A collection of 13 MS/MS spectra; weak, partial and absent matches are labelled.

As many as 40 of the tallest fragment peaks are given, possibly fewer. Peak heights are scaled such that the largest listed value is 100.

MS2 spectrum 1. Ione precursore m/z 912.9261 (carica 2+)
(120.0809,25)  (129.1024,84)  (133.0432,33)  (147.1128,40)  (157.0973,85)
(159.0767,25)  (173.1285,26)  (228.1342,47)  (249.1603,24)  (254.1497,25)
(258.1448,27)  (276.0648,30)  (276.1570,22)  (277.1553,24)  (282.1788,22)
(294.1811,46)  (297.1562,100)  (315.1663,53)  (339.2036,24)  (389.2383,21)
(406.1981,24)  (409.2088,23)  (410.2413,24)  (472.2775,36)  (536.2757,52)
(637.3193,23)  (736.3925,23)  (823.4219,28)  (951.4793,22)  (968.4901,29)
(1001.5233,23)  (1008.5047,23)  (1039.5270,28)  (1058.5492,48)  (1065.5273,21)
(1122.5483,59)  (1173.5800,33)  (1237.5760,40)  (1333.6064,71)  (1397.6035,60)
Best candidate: not identified

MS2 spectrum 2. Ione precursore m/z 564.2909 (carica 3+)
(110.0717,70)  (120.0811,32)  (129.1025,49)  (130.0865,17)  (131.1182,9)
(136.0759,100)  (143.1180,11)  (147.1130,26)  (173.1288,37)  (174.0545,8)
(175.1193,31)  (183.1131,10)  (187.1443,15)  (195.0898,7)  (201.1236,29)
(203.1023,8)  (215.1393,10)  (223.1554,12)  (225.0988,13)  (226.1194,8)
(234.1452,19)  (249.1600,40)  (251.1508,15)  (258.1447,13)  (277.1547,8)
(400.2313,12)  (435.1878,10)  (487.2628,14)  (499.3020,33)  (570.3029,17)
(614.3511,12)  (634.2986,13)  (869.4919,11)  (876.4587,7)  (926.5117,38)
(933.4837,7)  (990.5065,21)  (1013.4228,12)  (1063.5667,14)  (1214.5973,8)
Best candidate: not identified

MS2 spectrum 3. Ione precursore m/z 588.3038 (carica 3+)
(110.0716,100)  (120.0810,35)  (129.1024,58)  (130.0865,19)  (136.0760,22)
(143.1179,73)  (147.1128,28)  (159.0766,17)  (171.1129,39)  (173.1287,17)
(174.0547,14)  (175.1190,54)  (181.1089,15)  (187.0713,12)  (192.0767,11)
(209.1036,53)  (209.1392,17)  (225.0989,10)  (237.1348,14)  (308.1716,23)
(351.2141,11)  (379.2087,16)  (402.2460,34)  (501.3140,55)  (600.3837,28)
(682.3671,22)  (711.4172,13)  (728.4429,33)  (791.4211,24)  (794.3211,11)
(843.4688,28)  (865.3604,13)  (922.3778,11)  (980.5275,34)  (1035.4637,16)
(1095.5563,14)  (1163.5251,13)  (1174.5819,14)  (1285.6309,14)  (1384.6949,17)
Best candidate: KAKAVFNM[+15.9949]SYEGFVR
Estimated confidence: about even
Competing matches: n/a
Peak identities:
m/z 120.0810: immonium F
m/z 136.0760: immonium Y
m/z 175.1190: y1
m/z 1285.6309: b11

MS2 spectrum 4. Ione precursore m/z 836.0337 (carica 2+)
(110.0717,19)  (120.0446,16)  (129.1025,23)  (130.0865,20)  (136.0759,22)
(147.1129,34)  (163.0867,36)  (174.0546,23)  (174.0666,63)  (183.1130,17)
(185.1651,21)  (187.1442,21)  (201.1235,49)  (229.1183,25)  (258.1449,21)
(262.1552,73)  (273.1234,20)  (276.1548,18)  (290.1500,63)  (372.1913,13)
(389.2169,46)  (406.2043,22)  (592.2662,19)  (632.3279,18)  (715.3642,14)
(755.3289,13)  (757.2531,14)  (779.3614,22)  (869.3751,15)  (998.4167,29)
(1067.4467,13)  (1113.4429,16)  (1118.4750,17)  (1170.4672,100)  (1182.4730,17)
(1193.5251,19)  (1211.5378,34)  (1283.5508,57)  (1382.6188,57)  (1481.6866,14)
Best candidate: unidentified

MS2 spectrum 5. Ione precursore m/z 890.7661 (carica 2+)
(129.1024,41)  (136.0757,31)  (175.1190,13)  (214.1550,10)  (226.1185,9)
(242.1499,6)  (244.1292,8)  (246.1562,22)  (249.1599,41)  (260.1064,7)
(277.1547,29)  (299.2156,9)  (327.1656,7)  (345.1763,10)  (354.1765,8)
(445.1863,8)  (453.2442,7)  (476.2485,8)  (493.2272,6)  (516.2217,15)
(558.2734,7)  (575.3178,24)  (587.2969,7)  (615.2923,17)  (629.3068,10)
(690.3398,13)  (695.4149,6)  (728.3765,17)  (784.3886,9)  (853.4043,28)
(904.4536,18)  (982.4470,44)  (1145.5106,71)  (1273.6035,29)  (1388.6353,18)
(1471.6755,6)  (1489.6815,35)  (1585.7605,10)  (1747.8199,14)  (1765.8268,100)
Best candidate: none found

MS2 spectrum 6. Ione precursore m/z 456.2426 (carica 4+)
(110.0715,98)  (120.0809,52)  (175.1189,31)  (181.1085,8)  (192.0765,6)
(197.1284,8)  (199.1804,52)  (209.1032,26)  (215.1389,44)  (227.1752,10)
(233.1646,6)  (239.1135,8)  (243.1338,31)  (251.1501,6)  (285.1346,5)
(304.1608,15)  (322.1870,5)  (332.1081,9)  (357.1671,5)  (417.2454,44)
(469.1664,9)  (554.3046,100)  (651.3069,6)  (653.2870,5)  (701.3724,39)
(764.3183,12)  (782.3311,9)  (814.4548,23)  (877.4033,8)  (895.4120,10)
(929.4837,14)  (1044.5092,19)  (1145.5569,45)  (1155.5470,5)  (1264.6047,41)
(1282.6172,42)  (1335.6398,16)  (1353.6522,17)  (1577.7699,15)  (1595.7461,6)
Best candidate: no confident match

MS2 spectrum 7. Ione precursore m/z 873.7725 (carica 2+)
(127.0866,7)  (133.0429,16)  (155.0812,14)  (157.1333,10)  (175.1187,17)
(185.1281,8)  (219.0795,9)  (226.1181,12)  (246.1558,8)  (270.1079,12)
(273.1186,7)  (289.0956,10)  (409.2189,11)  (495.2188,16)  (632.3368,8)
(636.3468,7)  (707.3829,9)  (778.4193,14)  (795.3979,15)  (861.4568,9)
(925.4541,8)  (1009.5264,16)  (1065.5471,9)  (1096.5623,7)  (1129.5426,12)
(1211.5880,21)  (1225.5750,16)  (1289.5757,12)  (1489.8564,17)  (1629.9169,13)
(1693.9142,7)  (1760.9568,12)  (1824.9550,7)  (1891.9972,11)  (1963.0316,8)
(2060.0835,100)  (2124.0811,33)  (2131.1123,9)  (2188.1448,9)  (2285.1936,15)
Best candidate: no peptide assigned

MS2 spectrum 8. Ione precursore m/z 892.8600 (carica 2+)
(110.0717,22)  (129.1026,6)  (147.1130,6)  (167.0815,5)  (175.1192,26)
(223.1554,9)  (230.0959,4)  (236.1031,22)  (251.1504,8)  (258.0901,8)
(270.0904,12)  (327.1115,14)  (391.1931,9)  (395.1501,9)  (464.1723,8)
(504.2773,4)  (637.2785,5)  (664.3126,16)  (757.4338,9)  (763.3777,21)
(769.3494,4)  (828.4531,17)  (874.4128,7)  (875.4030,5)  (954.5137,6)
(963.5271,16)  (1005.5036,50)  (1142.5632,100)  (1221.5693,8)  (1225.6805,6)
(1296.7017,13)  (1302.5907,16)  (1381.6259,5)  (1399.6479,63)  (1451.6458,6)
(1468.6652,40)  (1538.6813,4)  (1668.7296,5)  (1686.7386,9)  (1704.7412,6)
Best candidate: unassigned

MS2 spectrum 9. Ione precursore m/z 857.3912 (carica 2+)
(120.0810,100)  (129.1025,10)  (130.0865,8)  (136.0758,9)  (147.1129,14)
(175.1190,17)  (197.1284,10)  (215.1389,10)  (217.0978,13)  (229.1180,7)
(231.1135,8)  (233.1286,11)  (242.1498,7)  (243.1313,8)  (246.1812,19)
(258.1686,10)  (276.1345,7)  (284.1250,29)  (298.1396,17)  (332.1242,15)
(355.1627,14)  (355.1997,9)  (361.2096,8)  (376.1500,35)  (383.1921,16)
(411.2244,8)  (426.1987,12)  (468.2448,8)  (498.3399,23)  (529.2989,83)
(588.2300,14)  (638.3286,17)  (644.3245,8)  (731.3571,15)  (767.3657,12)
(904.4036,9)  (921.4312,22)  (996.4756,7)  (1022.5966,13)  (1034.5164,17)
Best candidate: no confident match

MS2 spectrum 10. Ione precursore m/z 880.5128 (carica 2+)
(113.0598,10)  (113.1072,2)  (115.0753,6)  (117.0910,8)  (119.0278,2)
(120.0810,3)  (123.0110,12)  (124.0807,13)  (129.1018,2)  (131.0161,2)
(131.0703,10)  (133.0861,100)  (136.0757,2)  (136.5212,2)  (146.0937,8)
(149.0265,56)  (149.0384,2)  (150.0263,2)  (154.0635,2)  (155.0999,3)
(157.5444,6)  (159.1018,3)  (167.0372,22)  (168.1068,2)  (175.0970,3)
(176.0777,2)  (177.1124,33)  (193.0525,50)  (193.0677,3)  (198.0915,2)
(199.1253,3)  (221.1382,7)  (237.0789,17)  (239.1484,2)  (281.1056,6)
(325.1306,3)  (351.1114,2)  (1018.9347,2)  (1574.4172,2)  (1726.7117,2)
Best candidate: unidentified

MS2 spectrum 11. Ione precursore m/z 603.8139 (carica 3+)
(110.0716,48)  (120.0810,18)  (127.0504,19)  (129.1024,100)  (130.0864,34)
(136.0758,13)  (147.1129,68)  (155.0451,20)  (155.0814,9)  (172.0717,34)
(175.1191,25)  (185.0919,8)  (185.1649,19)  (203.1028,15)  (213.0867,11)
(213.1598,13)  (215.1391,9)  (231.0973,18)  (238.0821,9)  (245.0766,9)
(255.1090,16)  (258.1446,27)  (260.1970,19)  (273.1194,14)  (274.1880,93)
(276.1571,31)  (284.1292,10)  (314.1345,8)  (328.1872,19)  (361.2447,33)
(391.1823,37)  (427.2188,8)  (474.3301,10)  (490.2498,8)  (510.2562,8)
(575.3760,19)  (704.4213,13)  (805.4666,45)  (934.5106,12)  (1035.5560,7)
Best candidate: not identified

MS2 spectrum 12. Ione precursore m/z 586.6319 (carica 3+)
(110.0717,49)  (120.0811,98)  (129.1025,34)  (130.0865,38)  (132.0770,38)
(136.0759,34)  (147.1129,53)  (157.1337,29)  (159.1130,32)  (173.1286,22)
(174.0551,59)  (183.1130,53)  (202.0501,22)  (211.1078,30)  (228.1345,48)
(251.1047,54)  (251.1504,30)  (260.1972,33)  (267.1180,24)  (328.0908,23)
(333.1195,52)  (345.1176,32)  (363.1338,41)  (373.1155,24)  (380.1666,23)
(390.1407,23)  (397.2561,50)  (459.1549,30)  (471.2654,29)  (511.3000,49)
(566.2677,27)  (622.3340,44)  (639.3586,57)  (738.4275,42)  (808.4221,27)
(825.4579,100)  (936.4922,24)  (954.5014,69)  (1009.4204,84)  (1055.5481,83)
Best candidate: unidentified

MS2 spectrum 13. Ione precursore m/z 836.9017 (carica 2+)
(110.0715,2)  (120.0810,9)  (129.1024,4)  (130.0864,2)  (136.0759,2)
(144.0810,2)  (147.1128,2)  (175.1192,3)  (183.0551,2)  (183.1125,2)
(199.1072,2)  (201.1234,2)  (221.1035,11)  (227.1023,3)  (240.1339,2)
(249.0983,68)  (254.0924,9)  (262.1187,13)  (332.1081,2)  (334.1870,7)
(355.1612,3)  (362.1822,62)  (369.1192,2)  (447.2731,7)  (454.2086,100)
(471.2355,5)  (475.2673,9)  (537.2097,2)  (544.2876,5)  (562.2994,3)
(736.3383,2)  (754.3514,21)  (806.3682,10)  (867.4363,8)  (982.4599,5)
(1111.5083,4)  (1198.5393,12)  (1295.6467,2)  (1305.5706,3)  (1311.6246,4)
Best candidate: no confident match

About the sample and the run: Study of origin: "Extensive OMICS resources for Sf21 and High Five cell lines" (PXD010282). The study's record names Spodoptera frugiperda and Trichoplusia ni. Cleaved with trypsin. The peak lists were processed by MaxQuant, which moves fragments of known charge to their 1+ m/z.